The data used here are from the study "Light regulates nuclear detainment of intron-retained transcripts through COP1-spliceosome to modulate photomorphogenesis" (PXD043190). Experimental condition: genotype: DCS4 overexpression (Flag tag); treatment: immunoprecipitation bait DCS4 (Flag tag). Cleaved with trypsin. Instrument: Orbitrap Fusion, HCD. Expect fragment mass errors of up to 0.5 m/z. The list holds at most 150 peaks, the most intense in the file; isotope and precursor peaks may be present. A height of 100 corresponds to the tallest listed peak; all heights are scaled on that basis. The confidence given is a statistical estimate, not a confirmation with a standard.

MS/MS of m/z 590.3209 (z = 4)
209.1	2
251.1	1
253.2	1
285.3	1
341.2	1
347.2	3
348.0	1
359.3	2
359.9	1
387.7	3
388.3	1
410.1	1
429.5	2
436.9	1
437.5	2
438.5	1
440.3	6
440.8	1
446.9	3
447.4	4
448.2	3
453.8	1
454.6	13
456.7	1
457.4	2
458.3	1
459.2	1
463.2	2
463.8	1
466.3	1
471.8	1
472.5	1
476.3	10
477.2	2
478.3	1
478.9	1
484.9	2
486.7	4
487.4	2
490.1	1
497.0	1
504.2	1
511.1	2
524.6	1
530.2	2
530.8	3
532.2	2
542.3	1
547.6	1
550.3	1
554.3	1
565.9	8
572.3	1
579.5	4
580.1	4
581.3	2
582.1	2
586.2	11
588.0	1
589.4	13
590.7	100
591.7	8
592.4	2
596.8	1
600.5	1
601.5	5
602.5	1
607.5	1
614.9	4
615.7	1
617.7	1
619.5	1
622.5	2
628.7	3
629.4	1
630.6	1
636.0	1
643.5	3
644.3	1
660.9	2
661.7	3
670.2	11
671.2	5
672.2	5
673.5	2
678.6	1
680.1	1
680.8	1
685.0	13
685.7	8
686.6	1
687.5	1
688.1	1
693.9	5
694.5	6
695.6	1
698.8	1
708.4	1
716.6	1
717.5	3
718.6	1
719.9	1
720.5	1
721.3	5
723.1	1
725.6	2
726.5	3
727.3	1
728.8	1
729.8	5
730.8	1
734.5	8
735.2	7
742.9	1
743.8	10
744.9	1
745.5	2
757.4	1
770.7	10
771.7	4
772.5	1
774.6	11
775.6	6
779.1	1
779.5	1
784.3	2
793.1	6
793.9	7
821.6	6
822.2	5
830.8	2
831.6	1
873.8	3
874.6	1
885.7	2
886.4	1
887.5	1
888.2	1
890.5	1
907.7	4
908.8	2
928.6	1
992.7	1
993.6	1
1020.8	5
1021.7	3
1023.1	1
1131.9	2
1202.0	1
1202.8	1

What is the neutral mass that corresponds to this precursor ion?
By the relation M = (m/z − 1.00728) × 4, M is 2357.254 Da.

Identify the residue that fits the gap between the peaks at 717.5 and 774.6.
Measured gap 57.1 versus residue mass 57.0: a match to glycine (G).

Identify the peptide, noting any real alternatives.
ALRLSGGDHIHAGTVVGKLEGDR
Probability: 99%

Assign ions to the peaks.
454.6 = b4 or b9 2+; 670.2 = y13 2+; 586.2 = parent-H2O 4+; 774.6 = y7; 770.7 = b8; 743.8 = b15 2+; 476.3 = y4; 565.9 = y11 2+; 821.6 = b17 2+; 775.6 = y7 13C; 793.1 = b16 2+; 693.9 = b14 2+; 601.5 = y12 2+; 1020.8 = b10; 907.7 = b9; 771.7 = b8 13C; 579.5 = b11 2+; 614.9 = b12 2+; 873.8 = y8; 347.2 = y3; 717.5 = y6; 726.5 = y14 2+; 1021.7 = b10 13C; 643.5 = b13 2+; 628.7 = b19 3+; 477.2 = y4 13C; 484.9 = y14 3+; 885.7 = b18 2+; 511.1 = b10 2+; 908.8 = b9 13C; 784.3 = b16-H2O 2+; 874.6 = y8 13C; 718.6 = y6 13C; 341.2 = b3

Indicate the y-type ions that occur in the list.
y3, y4, y6, y7, y8, y11, y12, y13 and y14.

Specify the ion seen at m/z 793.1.
m/z 793.1 is assigned as b16 2+, that is, the first 16 residues (ALRLSGGDHIHAGTVV), charge 2+.